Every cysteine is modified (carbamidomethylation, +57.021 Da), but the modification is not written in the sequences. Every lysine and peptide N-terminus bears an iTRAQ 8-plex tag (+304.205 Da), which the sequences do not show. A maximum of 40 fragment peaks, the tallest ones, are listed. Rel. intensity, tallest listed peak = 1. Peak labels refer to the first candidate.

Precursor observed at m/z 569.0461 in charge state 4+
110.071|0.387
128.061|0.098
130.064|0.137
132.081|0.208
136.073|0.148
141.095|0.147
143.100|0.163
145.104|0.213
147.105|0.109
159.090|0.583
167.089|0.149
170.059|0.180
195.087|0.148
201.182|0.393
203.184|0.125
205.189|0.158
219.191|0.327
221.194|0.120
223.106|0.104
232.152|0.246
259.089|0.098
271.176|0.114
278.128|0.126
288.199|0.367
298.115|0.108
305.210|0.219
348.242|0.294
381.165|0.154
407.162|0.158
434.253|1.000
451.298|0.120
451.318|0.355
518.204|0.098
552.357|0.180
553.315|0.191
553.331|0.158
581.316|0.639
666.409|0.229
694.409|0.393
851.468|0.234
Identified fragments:
  451.318 y1+ +K
  552.357 y2+ +T
  434.253 b1+ +E
  581.316 b2+ +F
  694.409 b3+ +L
  553.331 a2+
  666.409 a3+
  195.087 internal GH
  110.071 immonium H
  159.090 immonium W
  305.210 tag ion
Possible identities:
1. EFLWQEGHTAFATK: 0.90
Modified residues: only the fixed ones
Precursor mass error: -24.1 ppm
Matched intensity: 46%
Bond coverage: 5 of 13
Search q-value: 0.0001
Neutral mass: 2272.155 Da

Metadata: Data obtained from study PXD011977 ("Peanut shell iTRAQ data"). Sample organism: Arachis hypogaea. The sample: run type: fraction series; material: shell; extract: high-pH reversed-phase peptide fraction; itraq channels: mixed treatment conditions. Proteolysis was carried out with trypsin. The instrument in this experiment was TripleTOF 5600.